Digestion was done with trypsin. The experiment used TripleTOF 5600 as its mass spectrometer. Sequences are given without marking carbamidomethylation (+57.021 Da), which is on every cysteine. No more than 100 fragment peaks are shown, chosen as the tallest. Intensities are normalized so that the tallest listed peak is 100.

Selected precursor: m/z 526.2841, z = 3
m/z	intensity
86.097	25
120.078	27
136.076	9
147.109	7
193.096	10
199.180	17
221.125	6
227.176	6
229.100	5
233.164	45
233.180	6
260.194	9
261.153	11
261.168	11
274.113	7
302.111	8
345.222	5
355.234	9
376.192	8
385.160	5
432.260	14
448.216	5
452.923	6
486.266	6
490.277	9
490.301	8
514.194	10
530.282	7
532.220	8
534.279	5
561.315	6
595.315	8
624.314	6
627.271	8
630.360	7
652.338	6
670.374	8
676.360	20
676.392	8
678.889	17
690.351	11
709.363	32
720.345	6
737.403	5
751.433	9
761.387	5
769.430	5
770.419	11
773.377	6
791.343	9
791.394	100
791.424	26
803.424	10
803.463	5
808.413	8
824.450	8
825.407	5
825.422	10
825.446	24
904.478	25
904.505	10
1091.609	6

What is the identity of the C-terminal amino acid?
Arginine, R.

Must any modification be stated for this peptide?
No.

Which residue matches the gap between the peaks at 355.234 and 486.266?
gap=131.032; residue=methionine (M); residue mass=131.040

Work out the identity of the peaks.
86.10 = immonium L/I, 136.08 = immonium Y, 199.18 = a2, 227.18 = b2, 345.22 = y3, 355.23 = b3, 432.26 = y4, 486.27 = b4, 595.32 = y5, 652.34 = b6-H2O, 709.36 = y6, 769.43 = b7, 791.39 = y7-NH3

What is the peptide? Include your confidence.
LLQMPSVVNYSGLR
Confidence: probable

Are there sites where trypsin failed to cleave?
None.

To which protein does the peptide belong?
Inverted formin-2 (INF2, Q27J81), residues 41 to 54.